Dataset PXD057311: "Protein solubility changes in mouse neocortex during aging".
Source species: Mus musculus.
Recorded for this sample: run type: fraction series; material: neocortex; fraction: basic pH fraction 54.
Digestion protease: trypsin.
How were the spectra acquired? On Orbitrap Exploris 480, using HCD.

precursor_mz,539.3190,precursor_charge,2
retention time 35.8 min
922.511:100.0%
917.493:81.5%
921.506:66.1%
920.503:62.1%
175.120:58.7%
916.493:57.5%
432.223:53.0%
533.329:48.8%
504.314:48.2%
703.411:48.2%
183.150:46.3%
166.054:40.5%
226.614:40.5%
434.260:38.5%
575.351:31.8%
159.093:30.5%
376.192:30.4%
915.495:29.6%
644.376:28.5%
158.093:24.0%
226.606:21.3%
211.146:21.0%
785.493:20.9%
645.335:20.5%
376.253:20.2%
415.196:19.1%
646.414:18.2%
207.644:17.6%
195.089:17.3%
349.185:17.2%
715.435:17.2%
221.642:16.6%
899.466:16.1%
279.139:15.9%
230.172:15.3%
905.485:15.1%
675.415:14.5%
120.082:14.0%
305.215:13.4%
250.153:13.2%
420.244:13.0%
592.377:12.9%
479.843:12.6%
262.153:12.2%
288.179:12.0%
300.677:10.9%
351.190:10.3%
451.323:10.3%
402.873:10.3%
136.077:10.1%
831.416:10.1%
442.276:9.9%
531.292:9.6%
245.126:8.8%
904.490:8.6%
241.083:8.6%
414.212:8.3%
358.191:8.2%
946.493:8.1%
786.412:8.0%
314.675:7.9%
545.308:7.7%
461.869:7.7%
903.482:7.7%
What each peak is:
y1-NH3 158.093
y1 175.120
y2-NH3 245.126
y2 262.153
intact tag 305.215
y3 349.185
b1 434.260
b2 533.329
y5 545.308
y6 644.376
Candidate peptides:
#1 (+304.21)-EVPVSSR	highly likely
Elemental formula: C40[13C]7H81N11[15N]2O15 | Calculated mass: 1076.6151 Da | Mass error: +7.8 ppm | Matched intensity: 17% | Backbone bonds with an ion: 5 of 6 | From protein: NKG2-D type II integral membrane protein (Klrk1, O54709) | Residues: 102-108 | Species: Mus musculus | Residues the ladder does not order: P3-V4
Apparently also in the isolation window: (+304.21)-HGESAWNLENR, charge 3, m/z 539.61; its peaks: y4 531.292, y5 645.335, b5 786.412, y6 831.416